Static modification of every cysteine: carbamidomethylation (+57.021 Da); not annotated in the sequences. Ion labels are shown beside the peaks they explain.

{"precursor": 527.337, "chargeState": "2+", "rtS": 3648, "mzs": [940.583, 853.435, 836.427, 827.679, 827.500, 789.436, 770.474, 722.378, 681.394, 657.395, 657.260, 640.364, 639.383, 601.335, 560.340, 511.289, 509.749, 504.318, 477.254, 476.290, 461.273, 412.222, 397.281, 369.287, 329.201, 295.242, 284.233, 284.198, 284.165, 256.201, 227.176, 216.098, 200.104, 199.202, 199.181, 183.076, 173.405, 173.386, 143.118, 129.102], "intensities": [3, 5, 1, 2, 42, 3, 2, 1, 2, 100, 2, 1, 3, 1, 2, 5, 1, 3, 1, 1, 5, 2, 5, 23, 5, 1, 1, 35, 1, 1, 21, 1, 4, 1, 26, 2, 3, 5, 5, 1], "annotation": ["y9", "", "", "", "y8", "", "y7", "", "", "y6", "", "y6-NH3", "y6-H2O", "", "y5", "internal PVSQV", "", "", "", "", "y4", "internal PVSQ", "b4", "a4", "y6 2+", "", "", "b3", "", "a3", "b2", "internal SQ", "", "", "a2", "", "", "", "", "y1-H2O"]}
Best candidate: LLGIPVSQVK
Probability correct: 0.99
Modifications: none
Chemical formula: C49H88N12O13
Share of listed intensity explained: 86%
Protein: Penicillin-binding protein PbpB (pbpB1, A0A0D8FXR8)
Protein positions: 101-110

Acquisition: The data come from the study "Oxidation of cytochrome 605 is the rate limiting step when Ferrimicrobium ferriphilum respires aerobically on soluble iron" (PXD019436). Species sampled: Ferrimicrobium acidiphilum DSM 19497. Conditions of this sample: run type: fraction series; strain: DSM 19497; material: cells; fraction: basic reverse phase fraction 01. The peptides come from proteins digested with trypsin. Peptides were fragmented with HCD and the spectra were recorded on Orbitrap Fusion.